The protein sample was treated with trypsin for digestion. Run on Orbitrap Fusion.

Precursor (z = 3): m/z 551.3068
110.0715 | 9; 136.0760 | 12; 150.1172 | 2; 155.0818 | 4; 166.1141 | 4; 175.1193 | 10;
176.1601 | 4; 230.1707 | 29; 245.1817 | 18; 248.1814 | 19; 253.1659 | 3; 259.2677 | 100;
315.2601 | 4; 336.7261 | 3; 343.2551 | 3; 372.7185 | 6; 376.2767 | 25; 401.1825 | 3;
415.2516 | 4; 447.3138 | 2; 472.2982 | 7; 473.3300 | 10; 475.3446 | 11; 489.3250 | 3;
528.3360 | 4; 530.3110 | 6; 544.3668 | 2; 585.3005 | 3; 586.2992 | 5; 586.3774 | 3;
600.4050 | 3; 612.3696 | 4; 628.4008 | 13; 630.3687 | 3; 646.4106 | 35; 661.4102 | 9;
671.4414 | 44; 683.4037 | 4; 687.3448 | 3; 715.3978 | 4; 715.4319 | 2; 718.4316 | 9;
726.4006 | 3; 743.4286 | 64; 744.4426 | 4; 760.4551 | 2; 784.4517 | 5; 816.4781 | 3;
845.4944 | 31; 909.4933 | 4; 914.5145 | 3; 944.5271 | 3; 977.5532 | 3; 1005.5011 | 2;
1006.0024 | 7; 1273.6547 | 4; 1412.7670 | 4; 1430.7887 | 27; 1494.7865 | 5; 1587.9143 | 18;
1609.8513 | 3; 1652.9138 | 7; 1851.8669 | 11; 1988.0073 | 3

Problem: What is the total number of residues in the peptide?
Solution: Number of residues: 10.

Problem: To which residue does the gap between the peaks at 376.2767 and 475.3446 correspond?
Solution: The residue mass of valine (V) is 99.0684, which matches the gap of 99.0679.

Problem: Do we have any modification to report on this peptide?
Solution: Yes, modified as follows: a TMT 6/10/11-plex tag on the N-terminus, oxidation on M6 and a TMT 6/10/11-plex tag on K10.

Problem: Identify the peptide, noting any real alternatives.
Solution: [+229.1629]-IERDTM[+15.9949]GEVK[+229.1629] (prob. 0.99)

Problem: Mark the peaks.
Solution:
230.1707 intact tag
315.2601 a1
343.2551 b1
376.2767 y1
472.2982 b2
475.3446 y2
586.3774 y3-H2O
600.4050 a3
628.4008 b3
661.4102 y4
715.4319 a4
726.4006 b4-NH3
743.4286 b4
744.4426 y5-CH4SO
845.4944 y6-CH4SO
909.4933 y6

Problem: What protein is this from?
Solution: Fumarate hydratase class II (fumC, P07343), residues 5 to 14.

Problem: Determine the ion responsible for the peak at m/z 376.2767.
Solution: The ion at m/z 376.2767 is y1, corresponding to the last residue (K), charge 1+.

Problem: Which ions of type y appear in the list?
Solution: y1, y2, y4 and y6.